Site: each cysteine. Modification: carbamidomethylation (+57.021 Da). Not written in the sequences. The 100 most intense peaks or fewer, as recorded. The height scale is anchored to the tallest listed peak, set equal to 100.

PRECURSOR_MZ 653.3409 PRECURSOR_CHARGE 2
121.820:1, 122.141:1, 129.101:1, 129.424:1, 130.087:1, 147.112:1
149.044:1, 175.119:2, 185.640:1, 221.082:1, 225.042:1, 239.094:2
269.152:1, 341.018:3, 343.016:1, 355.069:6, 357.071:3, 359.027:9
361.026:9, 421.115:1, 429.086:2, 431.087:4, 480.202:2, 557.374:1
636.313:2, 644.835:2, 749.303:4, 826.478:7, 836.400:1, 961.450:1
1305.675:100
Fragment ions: 175.119 (y1) | 557.374 (y5) | 826.478 (y8) | 480.202 (b3) | 749.303 (b6) | 961.450 (b8) | 1305.675 (p)
Top hit: CYRPGDVILGR
Certainty: fairly confident, 90%
PTMs: only the fixed ones
Molecular formula: C56H92N18O16S
Mass error: +1.0 ppm
Explained intensity: 68%
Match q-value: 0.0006
Species: Trichoplusia ni
Observed mass: 1304.667 Da
Order not shown by the fragments: C1-R3, P4-D6, V7-I8, L9-G10

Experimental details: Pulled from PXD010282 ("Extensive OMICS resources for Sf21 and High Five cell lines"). The study's record names Spodoptera frugiperda and Trichoplusia ni. Experimental condition: strain: High Five; material: cells; extract: tryptic peptides, high pH reversed-phase prefractionated; method: MaxQuant Andromeda peak list, HCD FTMS. Proteolytic enzyme: trypsin. These are deconvoluted peaks, so an ion of higher charge, the precursor included, can appear at its 1+ m/z.